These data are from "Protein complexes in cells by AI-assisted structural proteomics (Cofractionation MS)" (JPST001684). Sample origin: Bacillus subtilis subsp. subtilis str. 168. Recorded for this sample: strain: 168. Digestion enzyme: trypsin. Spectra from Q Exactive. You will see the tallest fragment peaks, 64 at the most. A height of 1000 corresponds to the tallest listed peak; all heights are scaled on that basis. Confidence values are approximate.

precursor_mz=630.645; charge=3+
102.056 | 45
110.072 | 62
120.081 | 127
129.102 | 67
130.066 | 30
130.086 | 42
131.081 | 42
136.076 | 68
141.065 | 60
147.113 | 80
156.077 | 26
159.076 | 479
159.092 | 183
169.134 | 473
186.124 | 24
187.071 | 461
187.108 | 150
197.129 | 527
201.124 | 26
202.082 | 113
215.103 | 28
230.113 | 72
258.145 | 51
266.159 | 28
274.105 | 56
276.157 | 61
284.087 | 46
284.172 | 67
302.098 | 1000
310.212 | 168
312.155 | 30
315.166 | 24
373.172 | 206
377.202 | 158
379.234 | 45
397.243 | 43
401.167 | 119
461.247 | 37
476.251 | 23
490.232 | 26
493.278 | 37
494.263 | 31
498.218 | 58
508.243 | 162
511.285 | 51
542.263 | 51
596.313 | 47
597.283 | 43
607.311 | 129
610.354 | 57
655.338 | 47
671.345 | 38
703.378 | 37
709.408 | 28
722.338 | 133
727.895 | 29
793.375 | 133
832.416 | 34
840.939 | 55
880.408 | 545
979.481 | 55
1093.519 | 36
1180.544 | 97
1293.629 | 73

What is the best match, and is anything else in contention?
DADVPVISNVSADVMTEK (prob. 99%)

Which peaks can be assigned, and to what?
- 302.098: b3
- 880.408: y8
- 197.129: internal VP
- 159.076: a2
- 169.134: internal VP-CO
- 187.071: b2
- 373.172: a4
- 310.212: internal PVI
- 508.243: y4
- 377.202: y3
- 187.108: internal VS
- 793.375: y7
- 722.338: y6
- 607.311: y5
- 401.167: b4
- 202.082: internal SN
- 1180.544: y11
- 147.113: y1
- 1293.629: y12
- 129.102: y1-H2O
- 276.157: y2
- 498.218: b5
- 610.354: internal PVISNV
- 274.105: a3
- 979.481: y9
- 258.145: y2-H2O
- 511.285: internal PVISN
- 284.087: b3-H2O
- 102.056: Imm-E
- 397.243: internal PVIS
- 597.283: b6
- 130.086: y1-NH3
- 1093.519: y10
- 130.066: y2-NH3++
- 312.155: internal DVP
- 215.103: internal DV
- 490.232: y4-H2O
- 201.124: internal IS
- 315.166: internal ISN

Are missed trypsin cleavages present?
The peptide contains none.

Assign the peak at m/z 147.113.
m/z 147.113: y1, the last residue (K), charge 1+.

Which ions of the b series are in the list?
b2, b3, b4, b5 and b6.